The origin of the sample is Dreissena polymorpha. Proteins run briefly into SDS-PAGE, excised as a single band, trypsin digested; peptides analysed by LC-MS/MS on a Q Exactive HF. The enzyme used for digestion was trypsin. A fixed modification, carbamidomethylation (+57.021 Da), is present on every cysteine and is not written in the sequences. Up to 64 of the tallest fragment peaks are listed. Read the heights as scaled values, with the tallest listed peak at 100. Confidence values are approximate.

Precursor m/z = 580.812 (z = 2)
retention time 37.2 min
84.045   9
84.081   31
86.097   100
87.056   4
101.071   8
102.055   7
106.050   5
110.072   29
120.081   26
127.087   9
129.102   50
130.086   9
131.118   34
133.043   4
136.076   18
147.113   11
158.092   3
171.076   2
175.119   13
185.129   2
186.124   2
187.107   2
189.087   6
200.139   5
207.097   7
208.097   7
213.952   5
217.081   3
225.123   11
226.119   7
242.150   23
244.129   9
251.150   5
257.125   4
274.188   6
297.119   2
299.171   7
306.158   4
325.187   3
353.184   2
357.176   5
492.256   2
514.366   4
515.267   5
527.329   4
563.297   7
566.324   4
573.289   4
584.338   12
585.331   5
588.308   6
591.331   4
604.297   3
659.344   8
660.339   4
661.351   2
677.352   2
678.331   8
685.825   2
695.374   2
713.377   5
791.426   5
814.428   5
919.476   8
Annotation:
y1	106.050
y2	207.097
y5	563.297
y6	678.331
y7	791.426
y9	919.476
b2	242.150
b3	299.171
y2-H2O	189.087
y10-H2O++	515.267
b2-NH3	225.123
b4-NH3	353.184
internal QGA	257.125
internal GALD	357.176
imm. E-H2O	84.045
imm. K-NH3	84.081
imm. L/I	86.097
imm. Q	101.071
imm. E	102.055
Candidate peptides:
1. LQGALDKVETS, 99%
Mods: none
Matched intensity: 42%
Cleavages seen: 7 of 10
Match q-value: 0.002
Protein: Sorting nexin (DPMN_010433, A0A9D4RZ85)
Location: 564-574
Species: Dreissena polymorpha
Order not shown by the fragments: L1-Q2, K7-E9